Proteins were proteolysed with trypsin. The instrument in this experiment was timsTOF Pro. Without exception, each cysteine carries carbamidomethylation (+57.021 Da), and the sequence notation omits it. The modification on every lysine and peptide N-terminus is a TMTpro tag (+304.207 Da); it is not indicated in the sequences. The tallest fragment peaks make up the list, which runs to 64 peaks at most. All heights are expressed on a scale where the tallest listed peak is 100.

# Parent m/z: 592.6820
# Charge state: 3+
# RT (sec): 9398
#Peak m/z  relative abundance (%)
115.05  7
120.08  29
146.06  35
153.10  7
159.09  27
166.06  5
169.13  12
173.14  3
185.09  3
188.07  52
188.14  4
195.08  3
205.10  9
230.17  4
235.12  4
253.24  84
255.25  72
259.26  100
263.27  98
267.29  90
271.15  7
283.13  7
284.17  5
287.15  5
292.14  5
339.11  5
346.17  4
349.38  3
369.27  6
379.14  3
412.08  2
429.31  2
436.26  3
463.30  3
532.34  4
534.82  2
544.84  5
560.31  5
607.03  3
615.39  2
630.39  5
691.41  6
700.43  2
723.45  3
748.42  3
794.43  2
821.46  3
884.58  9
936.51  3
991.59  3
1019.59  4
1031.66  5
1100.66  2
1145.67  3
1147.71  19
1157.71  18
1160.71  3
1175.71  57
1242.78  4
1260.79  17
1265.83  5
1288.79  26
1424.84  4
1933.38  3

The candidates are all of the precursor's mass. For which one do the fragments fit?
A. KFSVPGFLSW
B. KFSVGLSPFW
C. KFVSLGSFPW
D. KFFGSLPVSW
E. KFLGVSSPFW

Option D. Count of matched b and y ions: 3 for A, 3 for B, 3 for C, 7 for D and 3 for E.

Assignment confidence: 99%
Annotation: 120.08 [immonium F]; 159.09 [immonium W]; 205.10 [y1]; 369.27 [b1++]; 544.84 [b4++]; 884.58 [b2]; 1031.66 [b3]; 1147.71 [a5]; 1157.71 [b5-H2O]; 1175.71 [b5]; 1260.79 [a6]; 1288.79 [b6]